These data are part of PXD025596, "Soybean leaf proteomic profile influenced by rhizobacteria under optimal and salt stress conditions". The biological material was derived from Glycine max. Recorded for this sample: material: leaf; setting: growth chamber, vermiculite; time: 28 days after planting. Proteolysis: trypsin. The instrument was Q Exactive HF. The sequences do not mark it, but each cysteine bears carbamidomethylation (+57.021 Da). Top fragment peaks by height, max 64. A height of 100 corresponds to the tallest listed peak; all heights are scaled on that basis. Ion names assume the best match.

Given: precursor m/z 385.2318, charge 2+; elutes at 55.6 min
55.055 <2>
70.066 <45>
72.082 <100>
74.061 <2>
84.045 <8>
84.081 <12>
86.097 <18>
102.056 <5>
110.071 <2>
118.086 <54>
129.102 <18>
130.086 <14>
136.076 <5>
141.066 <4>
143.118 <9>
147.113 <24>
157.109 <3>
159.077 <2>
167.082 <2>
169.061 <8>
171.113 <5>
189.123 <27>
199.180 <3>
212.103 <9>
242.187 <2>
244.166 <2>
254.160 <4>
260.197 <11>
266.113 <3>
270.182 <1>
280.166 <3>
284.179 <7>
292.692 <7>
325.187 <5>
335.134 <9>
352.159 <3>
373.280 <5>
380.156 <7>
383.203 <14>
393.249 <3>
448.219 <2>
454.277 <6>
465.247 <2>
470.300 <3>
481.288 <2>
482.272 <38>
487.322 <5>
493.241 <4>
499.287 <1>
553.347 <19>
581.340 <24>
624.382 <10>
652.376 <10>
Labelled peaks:
y1+ +V 118.086
y2+ +A 189.123
b2+ +RP 254.160
b3+ +E 383.203
b4+ +V 482.272
b5+ +V 581.340
b6+ +A 652.376
y2-H2O+ 171.113
y3-H2O+ 270.182
b4-NH3+ 465.247
a4+ 454.277
a5+ 553.347
a6+ 624.382
imm(P) 70.066
imm(V) 72.082
imm(E-H2O) 84.045
imm(E) 102.056
Peptide: RPEVVAV (0.99)
Modifications: none; Formula: C34H60N10O10; Calculated mass: 768.4494 Da; Mass error: -0.4 ppm; Matched intensity: 63%; Backbone bonds with an ion: 5 of 6; Precursor neutral mass: 768.449 Da; Stretches of unproven order: R1-P2